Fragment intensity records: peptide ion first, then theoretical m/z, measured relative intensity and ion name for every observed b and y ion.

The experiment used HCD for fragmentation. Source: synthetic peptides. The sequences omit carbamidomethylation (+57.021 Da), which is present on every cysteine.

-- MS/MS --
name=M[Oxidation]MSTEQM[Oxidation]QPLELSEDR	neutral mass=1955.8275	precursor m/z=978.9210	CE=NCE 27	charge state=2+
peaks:
175.119 80 y1
279.083 280 b2
290.146 120 y2
366.115 90 b3
419.188 120 y3
506.221 440 y4
596.205 30 b5
619.305 430 y5
724.264 40 b6
748.347 190 y6
861.431 40 y7
871.299 40 b7
958.484 999 y8
999.358 100 b8
1086.543 250 y9
1209.495 30 b10
1233.578 180 y10
1361.637 130 y11
1490.679 100 y12
1591.727 70 y13
1678.759 100 y14

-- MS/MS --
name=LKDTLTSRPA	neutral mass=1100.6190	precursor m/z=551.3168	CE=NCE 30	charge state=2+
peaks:
187.108 70 y2
242.186 220 b2
343.209 20 y3
357.213 140 b3
430.241 100 y4
458.261 90 b4
494.775 400 y9²⁺
531.289 280 y5
571.345 40 b5
644.373 160 y6
672.393 10 b6
745.420 270 y7
860.447 999 y8
915.526 40 b8
988.542 30 y9

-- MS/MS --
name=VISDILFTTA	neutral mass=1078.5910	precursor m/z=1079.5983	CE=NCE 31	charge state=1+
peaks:
191.103 60 y2
213.160 320 b2
292.150 50 y3
300.192 60 b3
415.219 999 b4
439.219 50 y4
528.303 849 b5
552.303 20 y5
641.387 180 b6
788.455 60 b7
889.503 20 b8

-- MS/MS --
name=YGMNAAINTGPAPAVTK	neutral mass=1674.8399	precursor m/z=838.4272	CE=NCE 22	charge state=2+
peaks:
147.113 40 y1
248.160 250 y2
347.229 80 y3
466.175 70 b4
515.319 500 y5
537.213 250 b5
608.250 250 b6
683.409 270 y7
721.334 320 b7
740.430 490 y8
756.896 70 y16²⁺
841.478 370 y9
936.424 70 b9
955.521 999 y10
1068.605 829 y11
1139.642 579 y12
1161.536 250 b12
1210.679 230 y13
1428.694 150 b15

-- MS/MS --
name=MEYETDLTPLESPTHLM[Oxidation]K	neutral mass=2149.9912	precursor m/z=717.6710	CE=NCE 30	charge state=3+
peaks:
147.113 60 y1
261.090 819 b2
294.148 100 y2
371.699 60 y6²⁺
407.232 50 y3
415.215 100 y7²⁺
424.154 160 b3
479.737 20 y8²⁺
536.279 70 y9²⁺
544.291 80 y4
553.196 60 b4
584.805 589 y10²⁺
635.329 150 y11²⁺
645.339 20 y5
742.392 290 y6
749.385 50 y13²⁺
769.271 100 b6
799.908 90 y14²⁺
829.424 370 y7
882.355 50 b7
945.961 110 y16²⁺
958.466 320 y8
983.403 60 b8
1010.483 20 y17²⁺
1071.550 120 y9
1168.603 999 y10
1269.651 130 y11
1497.762 20 y13

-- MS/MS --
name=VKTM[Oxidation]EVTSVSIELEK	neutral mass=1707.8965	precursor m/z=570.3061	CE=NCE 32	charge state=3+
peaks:
147.113 160 y1
228.171 60 b2
276.155 130 y2
303.152 30 b5²⁺
389.239 180 y3
403.210 30 b7²⁺
518.282 290 y4
605.296 180 b5
631.366 210 y5
704.365 110 b6
718.398 999 y6
805.412 60 b7
817.467 200 y7
892.444 120 b8
904.499 240 y8
1005.546 120 y9

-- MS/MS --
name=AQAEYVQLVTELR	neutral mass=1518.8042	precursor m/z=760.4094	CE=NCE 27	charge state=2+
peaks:
136.074 40 Y immonium
175.119 100 y1
200.103 959 b2
271.140 430 b3
288.203 170 y2
400.183 290 b4
417.246 140 y3
429.756 10 y7²⁺
518.293 549 y4
560.822 30 y9²⁺
563.246 210 b5
617.362 450 y5
660.862 30 y11²⁺
662.314 180 b6
724.891 20 y12²⁺
730.446 450 y6
790.373 50 b7
858.504 999 y7
903.457 110 b8
957.573 779 y8
1002.525 60 b9
1120.636 679 y9
1232.616 20 b11
1249.679 390 y10
1320.716 749 y11

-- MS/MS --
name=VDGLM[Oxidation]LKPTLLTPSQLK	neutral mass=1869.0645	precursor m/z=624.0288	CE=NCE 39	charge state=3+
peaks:
147.113 140 y1
215.103 230 b2
260.197 150 y2
272.124 230 b3
286.674 130 y5²⁺
337.198 10 y6²⁺
385.208 30 b4
388.255 70 y3
475.287 190 y4
486.265 10 b9²⁺
532.244 40 b5
549.332 20 y10²⁺
572.340 999 y5
613.379 30 y11²⁺
645.328 30 b6
673.388 310 y6
773.423 10 b7
786.472 120 y7
899.556 50 y8
971.523 30 b9
1000.604 40 y9
1084.607 20 b10
1097.656 280 y10
1225.751 30 y11

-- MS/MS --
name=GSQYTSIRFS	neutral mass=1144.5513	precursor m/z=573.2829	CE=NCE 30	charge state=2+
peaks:
106.050 20 y1
145.061 80 b2
253.118 70 y2
273.119 170 b3
355.695 30 y6²⁺
409.219 290 y3
436.183 50 b4
522.303 190 y4
537.230 30 b5
609.336 549 y5
710.383 999 y6
873.446 859 y7
893.448 70 b8
1001.505 60 y8